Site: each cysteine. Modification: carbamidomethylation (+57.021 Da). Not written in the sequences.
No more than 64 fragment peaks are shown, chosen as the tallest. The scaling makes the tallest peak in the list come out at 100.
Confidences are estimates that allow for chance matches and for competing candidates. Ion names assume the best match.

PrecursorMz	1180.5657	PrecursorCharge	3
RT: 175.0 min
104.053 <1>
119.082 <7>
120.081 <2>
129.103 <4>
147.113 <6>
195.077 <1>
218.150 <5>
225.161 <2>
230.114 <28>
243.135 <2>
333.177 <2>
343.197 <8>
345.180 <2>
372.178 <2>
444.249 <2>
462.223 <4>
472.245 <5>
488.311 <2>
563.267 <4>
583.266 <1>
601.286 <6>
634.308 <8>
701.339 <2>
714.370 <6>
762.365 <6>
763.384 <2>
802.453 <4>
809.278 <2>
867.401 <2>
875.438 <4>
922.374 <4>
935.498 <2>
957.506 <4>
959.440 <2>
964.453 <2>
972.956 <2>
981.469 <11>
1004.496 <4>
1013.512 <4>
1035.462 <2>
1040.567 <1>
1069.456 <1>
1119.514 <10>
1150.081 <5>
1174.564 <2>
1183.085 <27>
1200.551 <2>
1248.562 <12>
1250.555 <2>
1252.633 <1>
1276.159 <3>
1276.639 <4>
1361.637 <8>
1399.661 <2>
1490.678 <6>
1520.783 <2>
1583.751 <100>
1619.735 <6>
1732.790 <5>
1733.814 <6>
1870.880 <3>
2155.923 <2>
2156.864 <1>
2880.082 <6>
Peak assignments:
* 147.113 = y1 +K
* 218.150 = y2 +A
* 333.177 = y3 +D
* 462.223 = y4 +E
* 563.267 = y5 +T
* 634.308 = y6 +A
* 762.365 = y7 +Q
* 875.438 = y8 +L
* 1004.496 = y9 +E
* 1119.514 = y10 +D
* 1248.562 = y11 +E
* 1361.637 = y12 +L
* 1490.678 = y13 +E
* 1619.735 = y14 +E
* 1732.790 = y15 +L
* 981.469 = y17++ +TQ
* 343.197 = b6++
* 129.103 = y1-H2O
* 972.956 = y17-NH3++
* 1174.564 = prec-H2O+++
* 372.178 = int. LEE
* 104.053 = imm(M)
Candidate sequences:
- SKRALETQM(ox)EEMKTQLEELEDELQATEDAK: 55%
- SKRALETQMEEM(ox)KTQLEELEDELQATEDAK: 45%

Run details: The sample was sourced from Homo sapiens. Experimental condition: material: cell line; clinical group: cervical cancer; strain: ME180C13. The proteins underwent trypsin digestion. The technique used to fragment the peptides was HCD.